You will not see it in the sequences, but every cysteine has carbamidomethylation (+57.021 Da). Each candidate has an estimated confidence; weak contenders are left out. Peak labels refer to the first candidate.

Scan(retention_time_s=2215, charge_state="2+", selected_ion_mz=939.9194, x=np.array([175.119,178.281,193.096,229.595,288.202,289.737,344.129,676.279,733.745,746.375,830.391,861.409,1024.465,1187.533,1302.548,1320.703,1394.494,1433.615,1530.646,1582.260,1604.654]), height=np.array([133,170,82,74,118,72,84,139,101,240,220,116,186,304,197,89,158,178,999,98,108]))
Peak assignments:
* 175.119 = y1
* 288.202 = y2
* 746.375 = y6
* 861.409 = y7
* 1024.465 = y8
* 1187.533 = y9
* 1302.548 = y10
* 1433.615 = y11
* 1530.646 = y12
* 193.096 = a2
* 344.129 = internal PMD
Peptide: GYKPMDYYDNNTELR
Conf.: 0.99
Formula: C82H119N21O28S
Calculated mass: 1877.8254 Da
Error: -0.6 ppm
Matched intensity: 68%
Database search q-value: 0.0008
Observed mass: 1877.824 Da

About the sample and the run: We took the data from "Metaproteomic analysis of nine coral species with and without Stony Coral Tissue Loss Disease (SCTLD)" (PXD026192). Sample conditions: organism: Dichocoenia stokesii; material: coral nubbin (tissue with skeleton). Cleaved with trypsin. Run on Orbitrap Fusion Lumos.